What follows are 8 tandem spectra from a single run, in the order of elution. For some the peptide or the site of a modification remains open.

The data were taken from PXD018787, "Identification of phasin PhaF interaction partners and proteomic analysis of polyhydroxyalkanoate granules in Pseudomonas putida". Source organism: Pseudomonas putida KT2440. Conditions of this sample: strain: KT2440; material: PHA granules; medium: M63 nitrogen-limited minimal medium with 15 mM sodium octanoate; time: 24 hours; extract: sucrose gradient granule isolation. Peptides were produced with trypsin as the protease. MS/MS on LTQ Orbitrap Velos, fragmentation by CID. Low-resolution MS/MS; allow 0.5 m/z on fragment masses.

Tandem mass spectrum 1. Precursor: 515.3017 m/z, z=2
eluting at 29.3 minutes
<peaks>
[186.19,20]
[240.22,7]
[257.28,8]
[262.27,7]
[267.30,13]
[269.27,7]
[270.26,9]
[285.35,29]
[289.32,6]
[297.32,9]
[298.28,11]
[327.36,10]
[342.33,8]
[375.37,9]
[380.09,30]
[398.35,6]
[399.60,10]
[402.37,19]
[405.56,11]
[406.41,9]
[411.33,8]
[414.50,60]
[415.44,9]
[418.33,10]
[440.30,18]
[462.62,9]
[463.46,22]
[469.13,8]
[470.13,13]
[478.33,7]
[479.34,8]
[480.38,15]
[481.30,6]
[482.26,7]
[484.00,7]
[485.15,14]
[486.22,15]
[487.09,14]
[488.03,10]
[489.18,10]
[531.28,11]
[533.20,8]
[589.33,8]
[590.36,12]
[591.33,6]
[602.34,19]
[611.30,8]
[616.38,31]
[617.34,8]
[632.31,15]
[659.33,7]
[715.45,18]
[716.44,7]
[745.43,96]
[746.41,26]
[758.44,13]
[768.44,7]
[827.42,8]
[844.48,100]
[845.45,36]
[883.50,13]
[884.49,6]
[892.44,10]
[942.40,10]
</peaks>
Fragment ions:
y2 262.27
y3 375.37
y5 616.38
y6 745.43
y7 844.48
b2 186.19
b3 285.35
b7 768.44
b8 883.50
y7-NH3 827.42
a3 257.28
y5 isotope 617.34
y6 isotope 746.41
y7 isotope 845.45
b8 isotope 884.49
Likeliest peptide: GKVEIQLDK (very likely)

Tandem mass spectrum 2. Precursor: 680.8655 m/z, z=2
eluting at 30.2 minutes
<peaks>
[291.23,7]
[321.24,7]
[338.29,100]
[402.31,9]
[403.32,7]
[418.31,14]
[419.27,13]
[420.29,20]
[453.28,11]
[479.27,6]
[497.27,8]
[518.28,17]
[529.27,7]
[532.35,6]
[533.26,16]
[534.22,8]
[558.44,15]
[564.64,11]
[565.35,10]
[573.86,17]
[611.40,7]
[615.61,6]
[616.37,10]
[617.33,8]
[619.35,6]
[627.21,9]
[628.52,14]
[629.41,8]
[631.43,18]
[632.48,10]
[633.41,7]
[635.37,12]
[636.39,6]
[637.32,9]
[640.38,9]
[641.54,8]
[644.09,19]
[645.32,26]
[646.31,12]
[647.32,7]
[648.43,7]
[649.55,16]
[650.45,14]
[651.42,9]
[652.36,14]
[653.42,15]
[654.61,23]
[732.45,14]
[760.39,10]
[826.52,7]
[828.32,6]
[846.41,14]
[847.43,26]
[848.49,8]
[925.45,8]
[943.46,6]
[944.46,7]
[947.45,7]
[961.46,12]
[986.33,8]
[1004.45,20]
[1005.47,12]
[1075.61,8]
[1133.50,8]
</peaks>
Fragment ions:
y4 420.29
y5 533.26
y7 732.45
y8 846.41
y9 947.45
y10 1004.45
y11 1075.61
y12^2+ 573.86
y11-H2O^2+ 529.27
b6-H2O 497.27
b7-H2O 611.40
y10 isotope 1005.47
Likeliest peptide: LTAAGTNAQLGTSR (very likely)

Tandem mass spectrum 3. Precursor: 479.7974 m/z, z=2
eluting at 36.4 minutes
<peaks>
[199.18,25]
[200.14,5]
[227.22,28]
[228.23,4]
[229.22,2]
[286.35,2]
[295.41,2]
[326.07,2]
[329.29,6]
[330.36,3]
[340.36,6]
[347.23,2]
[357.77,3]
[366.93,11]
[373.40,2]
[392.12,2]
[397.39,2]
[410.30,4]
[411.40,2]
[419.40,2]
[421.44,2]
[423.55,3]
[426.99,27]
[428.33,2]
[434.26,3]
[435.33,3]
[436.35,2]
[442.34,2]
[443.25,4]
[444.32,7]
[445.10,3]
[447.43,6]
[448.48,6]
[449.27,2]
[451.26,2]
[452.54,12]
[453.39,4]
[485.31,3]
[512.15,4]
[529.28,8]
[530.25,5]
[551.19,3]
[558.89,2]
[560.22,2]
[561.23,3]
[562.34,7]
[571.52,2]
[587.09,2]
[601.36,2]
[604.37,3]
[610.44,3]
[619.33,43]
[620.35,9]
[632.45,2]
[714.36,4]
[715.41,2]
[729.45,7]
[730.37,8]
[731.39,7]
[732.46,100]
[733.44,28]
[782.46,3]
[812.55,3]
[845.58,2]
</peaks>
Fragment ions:
y5 562.34
y6 619.33
y7 732.46
y7^2+ 366.93
y8 845.58
b2 227.22
b3 340.36
b4 397.39
b8 812.55
y6-H2O 601.36
a2 199.18
y6 isotope 620.35
y7 isotope 733.44
Likeliest peptide: LLLGSTVQK (likely)

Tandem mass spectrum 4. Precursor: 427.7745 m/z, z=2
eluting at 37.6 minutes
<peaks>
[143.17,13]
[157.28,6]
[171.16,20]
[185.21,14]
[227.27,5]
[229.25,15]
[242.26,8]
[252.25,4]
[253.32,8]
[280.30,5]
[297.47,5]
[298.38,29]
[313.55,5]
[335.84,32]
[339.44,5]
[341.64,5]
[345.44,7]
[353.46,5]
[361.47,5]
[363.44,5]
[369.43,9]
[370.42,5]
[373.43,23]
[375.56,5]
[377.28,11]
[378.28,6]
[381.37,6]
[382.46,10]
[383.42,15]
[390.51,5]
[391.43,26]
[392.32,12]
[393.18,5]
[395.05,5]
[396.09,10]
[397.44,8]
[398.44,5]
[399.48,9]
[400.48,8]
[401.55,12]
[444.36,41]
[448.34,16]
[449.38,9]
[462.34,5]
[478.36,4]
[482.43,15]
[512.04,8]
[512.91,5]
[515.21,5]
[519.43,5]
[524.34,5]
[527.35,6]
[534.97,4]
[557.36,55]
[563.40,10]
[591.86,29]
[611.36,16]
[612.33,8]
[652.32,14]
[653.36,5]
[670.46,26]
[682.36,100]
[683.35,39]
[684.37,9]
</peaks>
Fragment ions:
y3 373.43
y4 444.36
y5 557.36
y6 670.46
y6^2+ 335.84
b2 185.21
b3 298.38
b5 482.43
b3-H2O 280.30
a4 or y7-H2O^2+ 383.42
Likeliest peptide: ALIIAPTR (toss-up); alternatively ALILAPTR (toss-up)
Leucine and isoleucine cannot be told apart here.

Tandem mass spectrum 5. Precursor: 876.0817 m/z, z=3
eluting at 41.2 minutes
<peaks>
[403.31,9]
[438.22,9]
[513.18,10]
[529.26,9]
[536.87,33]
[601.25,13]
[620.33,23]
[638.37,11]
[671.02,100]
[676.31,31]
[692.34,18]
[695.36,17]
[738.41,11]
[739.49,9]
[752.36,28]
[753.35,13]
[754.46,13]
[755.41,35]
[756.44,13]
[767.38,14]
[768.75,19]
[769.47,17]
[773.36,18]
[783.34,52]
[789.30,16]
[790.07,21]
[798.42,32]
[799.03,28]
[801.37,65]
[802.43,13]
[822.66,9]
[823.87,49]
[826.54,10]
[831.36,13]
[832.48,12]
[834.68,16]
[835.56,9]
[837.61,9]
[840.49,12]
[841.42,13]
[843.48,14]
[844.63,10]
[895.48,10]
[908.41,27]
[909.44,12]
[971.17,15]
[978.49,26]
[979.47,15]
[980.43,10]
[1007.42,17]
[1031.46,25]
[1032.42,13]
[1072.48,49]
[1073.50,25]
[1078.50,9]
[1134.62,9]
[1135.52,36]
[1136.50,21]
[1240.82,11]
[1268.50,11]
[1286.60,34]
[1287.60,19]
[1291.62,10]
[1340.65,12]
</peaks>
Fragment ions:
y11 1072.48
y11^2+ 536.87
y14 1340.65
y14^2+ 671.02
y17^2+ 798.42
y20^2+ 971.17
b10 1031.46
b13 1286.60
b14^2+ 692.34
b17^2+ 826.54
b24^2+ 1134.62
b26^2+ 1240.82
y8-H2O 843.48
b10 isotope 1032.42
y11 isotope 1073.50
b13 isotope 1287.60
Likeliest peptide: TPVSTTVTDEPGTPGNPGGSNEGDLVK (toss-up)

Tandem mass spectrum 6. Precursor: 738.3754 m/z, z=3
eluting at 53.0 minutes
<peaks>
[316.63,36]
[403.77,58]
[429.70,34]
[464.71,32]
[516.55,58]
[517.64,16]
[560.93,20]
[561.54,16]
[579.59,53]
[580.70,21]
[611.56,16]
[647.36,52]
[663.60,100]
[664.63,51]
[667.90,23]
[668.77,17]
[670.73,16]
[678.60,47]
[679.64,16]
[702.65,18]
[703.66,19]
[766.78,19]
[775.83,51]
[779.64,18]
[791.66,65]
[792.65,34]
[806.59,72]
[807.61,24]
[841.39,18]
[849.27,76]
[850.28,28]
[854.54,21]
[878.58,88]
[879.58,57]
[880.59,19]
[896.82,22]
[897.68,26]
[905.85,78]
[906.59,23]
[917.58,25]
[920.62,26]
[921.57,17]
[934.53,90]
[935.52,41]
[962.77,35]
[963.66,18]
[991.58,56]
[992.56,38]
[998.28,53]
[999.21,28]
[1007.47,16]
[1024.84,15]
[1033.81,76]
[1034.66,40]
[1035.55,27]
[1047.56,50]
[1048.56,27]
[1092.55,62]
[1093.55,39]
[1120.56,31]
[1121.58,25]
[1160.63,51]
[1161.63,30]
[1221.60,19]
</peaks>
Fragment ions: nothing assigned
Likeliest peptide: unassigned

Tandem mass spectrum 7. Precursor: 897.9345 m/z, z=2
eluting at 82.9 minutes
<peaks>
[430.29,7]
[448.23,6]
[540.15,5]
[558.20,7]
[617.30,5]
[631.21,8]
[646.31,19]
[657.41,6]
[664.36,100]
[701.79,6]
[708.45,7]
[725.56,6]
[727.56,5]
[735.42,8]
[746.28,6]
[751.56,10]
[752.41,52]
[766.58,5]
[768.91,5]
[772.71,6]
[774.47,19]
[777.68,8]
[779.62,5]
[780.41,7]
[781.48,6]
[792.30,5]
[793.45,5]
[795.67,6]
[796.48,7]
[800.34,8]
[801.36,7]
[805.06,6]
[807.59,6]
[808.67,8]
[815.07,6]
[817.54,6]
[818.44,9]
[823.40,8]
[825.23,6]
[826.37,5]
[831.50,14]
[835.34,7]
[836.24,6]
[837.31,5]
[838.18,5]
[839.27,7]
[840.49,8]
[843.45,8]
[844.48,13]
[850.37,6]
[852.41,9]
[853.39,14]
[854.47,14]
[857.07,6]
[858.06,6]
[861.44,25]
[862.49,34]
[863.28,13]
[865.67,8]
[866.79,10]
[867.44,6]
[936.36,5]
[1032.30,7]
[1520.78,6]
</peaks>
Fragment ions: nothing assigned
Likeliest peptide: unidentified

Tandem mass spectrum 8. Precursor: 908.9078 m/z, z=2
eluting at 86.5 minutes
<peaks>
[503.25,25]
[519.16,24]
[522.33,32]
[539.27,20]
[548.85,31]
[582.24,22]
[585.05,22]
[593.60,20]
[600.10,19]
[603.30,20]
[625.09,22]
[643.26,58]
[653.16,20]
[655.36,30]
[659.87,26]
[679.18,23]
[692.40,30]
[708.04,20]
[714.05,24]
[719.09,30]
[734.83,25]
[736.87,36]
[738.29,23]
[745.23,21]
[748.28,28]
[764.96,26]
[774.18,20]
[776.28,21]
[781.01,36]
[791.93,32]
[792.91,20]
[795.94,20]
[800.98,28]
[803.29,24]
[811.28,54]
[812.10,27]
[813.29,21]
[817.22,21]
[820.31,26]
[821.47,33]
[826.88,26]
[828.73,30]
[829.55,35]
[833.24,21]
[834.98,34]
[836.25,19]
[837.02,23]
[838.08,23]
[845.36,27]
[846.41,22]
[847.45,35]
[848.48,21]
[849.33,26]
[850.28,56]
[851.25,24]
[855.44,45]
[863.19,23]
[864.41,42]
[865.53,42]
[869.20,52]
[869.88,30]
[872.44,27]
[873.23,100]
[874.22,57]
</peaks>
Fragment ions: nothing assigned
Likeliest peptide: no confident match